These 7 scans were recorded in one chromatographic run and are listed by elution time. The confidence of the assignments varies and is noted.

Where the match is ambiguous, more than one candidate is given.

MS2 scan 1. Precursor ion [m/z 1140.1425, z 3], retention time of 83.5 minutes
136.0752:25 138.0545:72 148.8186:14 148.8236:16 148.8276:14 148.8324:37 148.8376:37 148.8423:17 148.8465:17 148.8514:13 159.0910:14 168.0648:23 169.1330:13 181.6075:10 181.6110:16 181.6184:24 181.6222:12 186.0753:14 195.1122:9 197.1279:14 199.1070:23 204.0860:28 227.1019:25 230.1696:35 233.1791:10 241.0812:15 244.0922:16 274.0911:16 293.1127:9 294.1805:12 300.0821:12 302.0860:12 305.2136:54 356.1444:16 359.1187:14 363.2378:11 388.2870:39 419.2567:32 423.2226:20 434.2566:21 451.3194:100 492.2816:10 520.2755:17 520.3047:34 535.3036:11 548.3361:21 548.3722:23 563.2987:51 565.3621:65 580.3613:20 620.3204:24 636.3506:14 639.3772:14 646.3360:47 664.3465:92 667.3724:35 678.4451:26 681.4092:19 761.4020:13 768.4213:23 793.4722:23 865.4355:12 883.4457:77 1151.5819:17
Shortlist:
- (tmtpro)-NTFTDWS(ph)DNDS(ph)DYEIDDQDLNK(tmtpro), probability 0.65
- (tmtpro)-NTFTDWS(ph)DNDSDY(ph)EIDDQDLNK(tmtpro), probability 0.20
These differ only in where the modification sits.
From protein: La-related protein 1B (LARP1B, Q659C4)
Peak identities, assuming the first:
136.0752 25 Y immonium
138.0545 72 ?
148.8186 14 ?
148.8236 16 ?
148.8276 14 ?
148.8324 37 ?
148.8376 37 ?
148.8423 17 ?
148.8465 17 ?
148.8514 13 ?
159.0910 14 W immonium
168.0648 23 ?
169.1330 13 ?
181.6075 10 ?
181.6110 16 ?
181.6184 24 ?
181.6222 12 ?
186.0753 14 ?
195.1122 9 ?
197.1279 14 ?
199.1070 23 ?
204.0860 28 ?
227.1019 25 ?
230.1696 35 ?
233.1791 10 ?
241.0812 15 ?
244.0922 16 ?
274.0911 16 ?
293.1127 9 ?
294.1805 12 ?
300.0821 12 ?
302.0860 12 ?
305.2136 54 intact tag
356.1444 16 ?
359.1187 14 int. DDQ
363.2378 11 ?
388.2870 39 ?
419.2567 32 b(1)
423.2226 20 ?
434.2566 21 ?
451.3194 100 y(1)
492.2816 10 ?
520.2755 17 ?
520.3047 34 b(2)
535.3036 11 ?
548.3361 21 y(2)-NH3
548.3722 23 ?
563.2987 51 ?
565.3621 65 y(2)
580.3613 20 ?
620.3204 24 ?
636.3506 14 ?
639.3772 14 a(3)
646.3360 47 ?
664.3465 92 ?
667.3724 35 b(3)
678.4451 26 y(3)
681.4092 19 ?
761.4020 13 ?
768.4213 23 b(4)
793.4722 23 y(4)
865.4355 12 b(5)-H2O
883.4457 77 b(5)
1151.5819 17 y(7)

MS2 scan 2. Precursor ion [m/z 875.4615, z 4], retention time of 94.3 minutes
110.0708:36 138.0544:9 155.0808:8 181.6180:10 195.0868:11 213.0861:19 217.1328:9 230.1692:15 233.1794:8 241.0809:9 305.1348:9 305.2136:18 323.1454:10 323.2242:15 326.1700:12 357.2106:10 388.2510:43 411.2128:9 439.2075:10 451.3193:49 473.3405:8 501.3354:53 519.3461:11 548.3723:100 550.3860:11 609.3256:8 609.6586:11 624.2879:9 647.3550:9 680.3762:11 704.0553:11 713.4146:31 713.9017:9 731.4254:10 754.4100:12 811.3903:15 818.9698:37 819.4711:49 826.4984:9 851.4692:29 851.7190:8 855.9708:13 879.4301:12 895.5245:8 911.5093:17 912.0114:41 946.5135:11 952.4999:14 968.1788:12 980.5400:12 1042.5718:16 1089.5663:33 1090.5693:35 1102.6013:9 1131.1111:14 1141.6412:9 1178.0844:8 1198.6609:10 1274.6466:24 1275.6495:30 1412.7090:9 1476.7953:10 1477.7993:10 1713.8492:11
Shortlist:
- (tmtpro)-T(ph)LPDLSEVGPFHGQPLGPGLRPGEDPK(tmtpro), probability 0.99
From protein: Serine/threonine-protein kinase ULK1 (ULK1, O75385)
Peak identities:
110.0708 36 H immonium
138.0544 9 ?
155.0808 8 ?
181.6180 10 ?
195.0868 11 ?
213.0861 19 ?
217.1328 9 ?
230.1692 15 ?
233.1794 8 ?
241.0809 9 ?
305.1348 9 ?
305.2136 18 intact tag
323.1454 10 int. HGQ
323.2242 15 ?
326.1700 12 int. LPD
357.2106 10 ?
388.2510 43 ?
411.2128 9 ?
439.2075 10 int. GPFH
451.3193 49 y(1)
473.3405 8 ?
501.3354 53 b(2)-H3PO4
519.3461 11 ?
548.3723 100 y(2)
550.3860 11 ?
609.3256 8 ?
609.6586 11 ?
624.2879 9 ?
647.3550 9 ?
680.3762 11 ?
704.0553 11 ?
713.4146 31 b(4)-H3PO4
713.9017 9 y(11)^2
731.4254 10 ?
754.4100 12 ?
811.3903 15 b(4)
818.9698 37 y(13)^2
819.4711 49 y(13)^2 13C
826.4984 9 b(5)-H3PO4
851.4692 29 ?
851.7190 8 ?
855.9708 13 ?
879.4301 12 ?
895.5245 8 ?
911.5093 17 y(15)^2
912.0114 41 ?
946.5135 11 y(6)
952.4999 14 ?
968.1788 12 ?
980.5400 12 ?
1042.5718 16 b(7)-H3PO4
1089.5663 33 ?
1090.5693 35 ?
1102.6013 9 ?
1131.1111 14 ?
1141.6412 9 b(8)-H3PO4
1178.0844 8 ?
1198.6609 10 b(9)-H3PO4
1274.6466 24 ?
1275.6495 30 ?
1412.7090 9 ?
1476.7953 10 ?
1477.7993 10 ?
1713.8492 11 ?

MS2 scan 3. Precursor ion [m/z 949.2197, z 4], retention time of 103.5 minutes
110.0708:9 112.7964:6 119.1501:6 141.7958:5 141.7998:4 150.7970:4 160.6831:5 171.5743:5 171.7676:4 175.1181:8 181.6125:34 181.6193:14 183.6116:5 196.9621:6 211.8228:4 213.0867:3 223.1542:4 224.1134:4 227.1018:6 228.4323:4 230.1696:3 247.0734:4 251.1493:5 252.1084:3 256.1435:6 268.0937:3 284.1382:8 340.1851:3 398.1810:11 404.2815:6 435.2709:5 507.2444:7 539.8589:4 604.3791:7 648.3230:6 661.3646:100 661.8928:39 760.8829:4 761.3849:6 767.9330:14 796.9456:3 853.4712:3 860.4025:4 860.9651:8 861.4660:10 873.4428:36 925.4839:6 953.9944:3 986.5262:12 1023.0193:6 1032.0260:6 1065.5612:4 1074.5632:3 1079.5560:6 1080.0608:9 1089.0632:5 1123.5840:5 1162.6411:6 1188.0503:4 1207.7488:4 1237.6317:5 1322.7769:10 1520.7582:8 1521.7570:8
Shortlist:
- (tmtpro)-VK(tmtpro)LEEDPDGEEGSS(ph)IPWNHLPDPEIFR, probability 0.60
- (tmtpro)-VK(tmtpro)LEEDPDGEEGS(ph)SIPWNHLPDPEIFR, probability 0.35
These differ only in where the modification sits.
From protein: Zinc finger protein 24 (ZNF24, P17028)
Peak identities, assuming the first:
110.0708 9 H immonium
112.7964 6 ?
119.1501 6 ?
141.7958 5 ?
141.7998 4 ?
150.7970 4 ?
160.6831 5 ?
171.5743 5 ?
171.7676 4 ?
175.1181 8 y(1)
181.6125 34 ?
181.6193 14 ?
183.6116 5 ?
196.9621 6 ?
211.8228 4 ?
213.0867 3 int. DP
223.1542 4 int. HL-CO
224.1134 4 int. NH-CO
227.1018 6 int. PE
228.4323 4 ?
230.1696 3 ?
247.0734 4 ?
251.1493 5 int. HL
252.1084 3 int. NH
256.1435 6 int. PW-CO
268.0937 3 ?
284.1382 8 int. PW
340.1851 3 int. PEI
398.1810 11 int. PWN
404.2815 6 b(1)
435.2709 5 y(3)
507.2444 7 ?
539.8589 4 b(4)^2
604.3791 7 b(5)^2
648.3230 6 int. PWNHL
661.3646 100 y(5)
661.8928 39 b(6)^2
760.8829 4 y(12)^2
761.3849 6 y(12)^2 13C
767.9330 14 b(8)^2
796.9456 3 ?
853.4712 3 ?
860.4025 4 ?
860.9651 8 b(10)^2
861.4660 10 b(10)^2 13C
873.4428 36 y(7)
925.4839 6 b(11)^2
953.9944 3 b(12)^2
986.5262 12 y(8)
1023.0193 6 ?
1032.0260 6 b(14)-H3PO4^2
1065.5612 4 ?
1074.5632 3 ?
1079.5560 6 ?
1080.0608 9 ?
1089.0632 5 ?
1123.5840 5 y(9)
1162.6411 6 ?
1188.0503 4 ?
1207.7488 4 b(5)
1237.6317 5 y(10)
1322.7769 10 b(6)
1520.7582 8 y(12)
1521.7570 8 y(12) 13C

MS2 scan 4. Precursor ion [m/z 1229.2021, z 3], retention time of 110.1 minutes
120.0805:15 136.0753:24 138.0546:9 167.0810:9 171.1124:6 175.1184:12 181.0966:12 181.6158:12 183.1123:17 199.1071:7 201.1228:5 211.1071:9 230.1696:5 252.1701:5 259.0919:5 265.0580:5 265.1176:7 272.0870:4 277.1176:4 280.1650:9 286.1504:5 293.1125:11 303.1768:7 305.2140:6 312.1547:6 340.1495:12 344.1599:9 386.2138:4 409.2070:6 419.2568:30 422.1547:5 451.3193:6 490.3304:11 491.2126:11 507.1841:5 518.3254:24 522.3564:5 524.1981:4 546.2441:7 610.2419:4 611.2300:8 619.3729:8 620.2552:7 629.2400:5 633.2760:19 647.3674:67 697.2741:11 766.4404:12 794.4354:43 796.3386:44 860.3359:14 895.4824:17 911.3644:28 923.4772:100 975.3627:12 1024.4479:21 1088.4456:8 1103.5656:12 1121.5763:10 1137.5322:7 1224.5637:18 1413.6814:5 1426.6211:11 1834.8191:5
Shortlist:
- (tmtpro)-NVEFEPTYEEFPSLES(ph)DSLLDYSC(cam)M(ox)QR, probability 0.45
- (tmtpro)-NVEFEPTYEEFPSLESDS(ph)LLDYSC(cam)M(ox)QR, probability 0.30
- (tmtpro)-NVEFEPTYEEFPS(ph)LESDSLLDYSC(cam)M(ox)QR, probability 0.20
These differ only in where the modification sits.
From protein: V-type proton ATPase 116 kDa subunit a 2 (ATP6V0A2, Q9Y487)
Peak identities, assuming the first:
120.0805 15 F immonium
136.0753 24 Y immonium
138.0546 9 ?
167.0810 9 ?
171.1124 6 int. PT-CO
175.1184 12 y(1)
181.0966 12 int. PT-H2O
181.6158 12 ?
183.1123 17 int. SL-H2O
199.1071 7 int. PT
201.1228 5 int. SL
211.1071 9 ?
230.1696 5 ?
252.1701 5 ?
259.0919 5 int. EE
265.0580 5 ?
265.1176 7 int. TY
272.0870 4 ?
277.1176 4 int. EF
280.1650 9 ?
286.1504 5 y(2)-NH3
293.1125 11 int. YE
303.1768 7 y(2)
305.2140 6 intact tag
312.1547 6 ?
340.1495 12 ?
344.1599 9 ?
386.2138 4 y(3)-CH4SO
409.2070 6 ?
419.2568 30 b(1)
422.1547 5 y(6)-NH3^2
451.3193 6 ?
490.3304 11 a(2)
491.2126 11 int. EPTY
507.1841 5 ?
518.3254 24 b(2)
522.3564 5 ?
524.1981 4 ?
546.2441 7 y(4)-CH4SO
610.2419 4 y(4)
611.2300 8 ?
619.3729 8 a(3)
620.2552 7 int. PTYEE
629.2400 5 ?
633.2760 19 y(5)-CH4SO
647.3674 67 b(3)
697.2741 11 y(5)
766.4404 12 a(4)
794.4354 43 b(4)
796.3386 44 y(6)-CH4SO
860.3359 14 y(6)
895.4824 17 a(5)
911.3644 28 y(7)-CH4SO
923.4772 100 b(5)
975.3627 12 y(7)
1024.4479 21 y(8)-CH4SO
1088.4456 8 y(8)
1103.5656 12 b(7)-H2O
1121.5763 10 b(7)
1137.5322 7 y(9)-CH4SO
1224.5637 18 y(10)-CH4SO
1413.6814 5 b(9)
1426.6211 11 ?
1834.8191 5 ?

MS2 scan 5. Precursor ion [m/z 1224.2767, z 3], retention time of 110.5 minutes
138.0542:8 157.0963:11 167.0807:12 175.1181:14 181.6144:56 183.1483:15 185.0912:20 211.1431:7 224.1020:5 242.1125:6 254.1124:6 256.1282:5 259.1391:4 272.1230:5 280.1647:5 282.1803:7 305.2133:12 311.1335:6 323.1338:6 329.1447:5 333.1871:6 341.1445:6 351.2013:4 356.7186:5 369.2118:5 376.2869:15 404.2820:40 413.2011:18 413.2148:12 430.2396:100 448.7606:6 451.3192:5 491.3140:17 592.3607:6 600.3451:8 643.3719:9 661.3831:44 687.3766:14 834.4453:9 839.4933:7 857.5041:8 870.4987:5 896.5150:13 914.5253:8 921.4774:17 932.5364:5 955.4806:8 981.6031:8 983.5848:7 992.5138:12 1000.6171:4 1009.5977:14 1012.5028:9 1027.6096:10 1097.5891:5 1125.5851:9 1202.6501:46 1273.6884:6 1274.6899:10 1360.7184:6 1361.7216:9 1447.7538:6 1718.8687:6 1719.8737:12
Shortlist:
- (tmtpro)-VSTS(ph)PVGLPSIDPSGSSPSSSSAPLASFSGIPGTR, probability 0.98
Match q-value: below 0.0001
From protein: Ankyrin repeat and KH domain-containing protein 1 (ANKHD1, Q8IWZ3)
Peak identities:
138.0542 8 ?
157.0963 11 int. VG
167.0807 12 int. PS-H2O
175.1181 14 y(1)
181.6144 56 ?
183.1483 15 int. LP-CO
185.0912 20 int. PS
211.1431 7 int. LP
224.1020 5 int. PSG-H2O
242.1125 6 int. PSG
254.1124 6 int. SSP-H2O
256.1282 5 int. SAP
259.1391 4 y(2)-NH3
272.1230 5 int. SSP
280.1647 5 ?
282.1803 7 int. APL
305.2133 12 intact tag
311.1335 6 ?
323.1338 6 ?
329.1447 5 int. PSGS
333.1871 6 y(3)
341.1445 6 ?
351.2013 4 ?
356.7186 5 ?
369.2118 5 int. SAPL
376.2869 15 a(1)
404.2820 40 b(1)
413.2011 18 int. PSID
413.2148 12 y(4)-NH3
430.2396 100 y(4)
448.7606 6 ?
451.3192 5 ?
491.3140 17 b(2)
592.3607 6 b(3)
600.3451 8 y(6)
643.3719 9 ?
661.3831 44 b(4)-H3PO4
687.3766 14 y(7)
834.4453 9 y(8)
839.4933 7 ?
857.5041 8 b(6)-H3PO4
870.4987 5 ?
896.5150 13 ?
914.5253 8 b(7)-H3PO4
921.4774 17 y(9)
932.5364 5 ?
955.4806 8 b(6)
981.6031 8 ?
983.5848 7 ?
992.5138 12 y(10)
1000.6171 4 ?
1009.5977 14 ?
1012.5028 9 b(7)
1027.6096 10 b(8)-H3PO4
1097.5891 5 a(8)
1125.5851 9 b(8)
1202.6501 46 y(12)
1273.6884 6 y(13)
1274.6899 10 ?
1360.7184 6 y(14)
1361.7216 9 y(14) 13C
1447.7538 6 y(15)
1718.8687 6 y(18)
1719.8737 12 y(18) 13C

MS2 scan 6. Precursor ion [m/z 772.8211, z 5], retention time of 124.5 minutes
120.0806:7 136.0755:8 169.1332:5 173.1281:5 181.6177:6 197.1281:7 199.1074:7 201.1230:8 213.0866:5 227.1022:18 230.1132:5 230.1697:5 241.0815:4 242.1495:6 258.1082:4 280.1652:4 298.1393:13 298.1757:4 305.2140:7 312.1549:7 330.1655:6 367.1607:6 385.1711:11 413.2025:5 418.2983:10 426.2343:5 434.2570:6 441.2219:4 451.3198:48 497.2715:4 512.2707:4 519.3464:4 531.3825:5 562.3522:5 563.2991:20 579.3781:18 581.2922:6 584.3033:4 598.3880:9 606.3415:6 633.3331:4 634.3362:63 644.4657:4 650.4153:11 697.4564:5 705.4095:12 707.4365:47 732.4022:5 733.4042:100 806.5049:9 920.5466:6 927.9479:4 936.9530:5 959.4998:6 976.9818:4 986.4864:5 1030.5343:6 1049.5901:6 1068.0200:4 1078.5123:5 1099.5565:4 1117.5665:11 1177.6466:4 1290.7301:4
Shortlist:
- (tmtpro)-EEAVPEASPVTQAGASVITVETVIQENVGAQK(tmtpro), probability 0.99
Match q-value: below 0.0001
From protein: Band 4.1-like protein 2 (EPB41L2, O43491)
Peak identities:
120.0806 7 ?
136.0755 8 ?
169.1332 5 int. VP-CO
173.1281 5 int. VT-CO
181.6177 6 ?
197.1281 7 int. VP
199.1074 7 int. PE-CO
201.1230 8 int. VT
213.0866 5 ?
227.1022 18 int. PE
230.1132 5 int. TQ
230.1697 5 ?
241.0815 4 ?
242.1495 6 int. IQ
258.1082 4 int. QE
280.1652 4 int. PVT-H2O
298.1393 13 int. PEA
298.1757 4 int. PVT
305.2140 7 intact tag
312.1549 7 int. TVE-H2O
330.1655 6 int. TVE
367.1607 6 ?
385.1711 11 int. PEAS
413.2025 5 ?
418.2983 10 ?
426.2343 5 int. PVTQ
434.2570 6 b(1)
441.2219 4 ?
451.3198 48 y(1)
497.2715 4 int. PVTQA
512.2707 4 ?
519.3464 4 ?
531.3825 5 ?
562.3522 5 y(2)-NH3
563.2991 20 b(2)
579.3781 18 y(2)
581.2922 6 int. PEASPV
584.3033 4 ?
598.3880 9 ?
606.3415 6 a(3)
633.3331 4 ?
634.3362 63 b(3)
644.4657 4 ?
650.4153 11 y(3)
697.4564 5 ?
705.4095 12 a(4)
707.4365 47 y(4)
732.4022 5 ?
733.4042 100 b(4)
806.5049 9 y(5)
920.5466 6 y(6)
927.9479 4 ?
936.9530 5 ?
959.4998 6 b(6)
976.9818 4 ?
986.4864 5 ?
1030.5343 6 b(7)
1049.5901 6 y(7)
1068.0200 4 ?
1078.5123 5 ?
1099.5565 4 b(8)-H2O
1117.5665 11 b(8)
1177.6466 4 y(8)
1290.7301 4 y(9)

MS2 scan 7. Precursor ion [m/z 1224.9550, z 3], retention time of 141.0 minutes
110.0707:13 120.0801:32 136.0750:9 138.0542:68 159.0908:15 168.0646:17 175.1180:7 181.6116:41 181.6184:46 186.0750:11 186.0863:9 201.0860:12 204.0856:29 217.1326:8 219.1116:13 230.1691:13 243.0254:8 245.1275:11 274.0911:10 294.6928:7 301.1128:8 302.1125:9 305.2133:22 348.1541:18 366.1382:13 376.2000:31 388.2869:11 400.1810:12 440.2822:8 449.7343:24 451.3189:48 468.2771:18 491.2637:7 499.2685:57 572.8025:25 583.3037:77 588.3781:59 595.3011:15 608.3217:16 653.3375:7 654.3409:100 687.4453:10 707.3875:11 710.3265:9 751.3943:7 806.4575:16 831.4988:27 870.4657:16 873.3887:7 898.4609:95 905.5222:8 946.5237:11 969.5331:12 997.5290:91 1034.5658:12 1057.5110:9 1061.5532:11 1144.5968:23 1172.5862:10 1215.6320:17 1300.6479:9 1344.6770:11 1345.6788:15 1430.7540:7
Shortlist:
- (tmtpro)-YDAPFVFAEVNADVVDWIQQDDGSVHK(tmtpro), probability 0.99
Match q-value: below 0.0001
From protein: Protein-glutamine gamma-glutamyltransferase 2 (TGM2, P21980)
Peak identities:
110.0707 13 H immonium
120.0801 32 F immonium
136.0750 9 Y immonium
138.0542 68 ?
159.0908 15 W immonium
168.0646 17 ?
175.1180 7 ?
181.6116 41 ?
181.6184 46 ?
186.0750 11 ?
186.0863 9 int. NA
201.0860 12 int. AE
204.0856 29 ?
217.1326 8 int. PF-CO
219.1116 13 int. FA
230.1691 13 ?
243.0254 8 ?
245.1275 11 int. PF
274.0911 10 ?
294.6928 7 y(2)^2
301.1128 8 int. NAD
302.1125 9 int. DW
305.2133 22 intact tag
348.1541 18 int. FAE
366.1382 13 ?
376.2000 31 ?
388.2869 11 ?
400.1810 12 int. VNAD
440.2822 8 a(1)
449.7343 24 ?
451.3189 48 y(1)
468.2771 18 b(1)
491.2637 7 int. PFVF
499.2685 57 ?
572.8025 25 ?
583.3037 77 b(2)
588.3781 59 y(2)
595.3011 15 ?
608.3217 16 ?
653.3375 7 ?
654.3409 100 b(3)
687.4453 10 y(3)
707.3875 11 ?
710.3265 9 ?
751.3943 7 b(4)
806.4575 16 ?
831.4988 27 y(5)
870.4657 16 a(5)
873.3887 7 ?
898.4609 95 b(5)
905.5222 8 ?
946.5237 11 y(6)
969.5331 12 a(6)
997.5290 91 b(6)
1034.5658 12 ?
1057.5110 9 ?
1061.5532 11 y(7)
1144.5968 23 b(7)
1172.5862 10 y(8)-NH3
1215.6320 17 b(8)
1300.6479 9 y(9)-NH3
1344.6770 11 b(9)
1345.6788 15 b(9) 13C
1430.7540 7 y(10)

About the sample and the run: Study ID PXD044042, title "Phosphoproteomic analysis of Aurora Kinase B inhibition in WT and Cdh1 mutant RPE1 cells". This sample is of Homo sapiens origin. Recorded for this sample: strain: RPE1; material: cells; tmt mix: wild type and Cdh1 mutant, barasertib and untreated. enzyme=trypsin. MS instrument: Orbitrap Eclipse | fragmentation: HCD.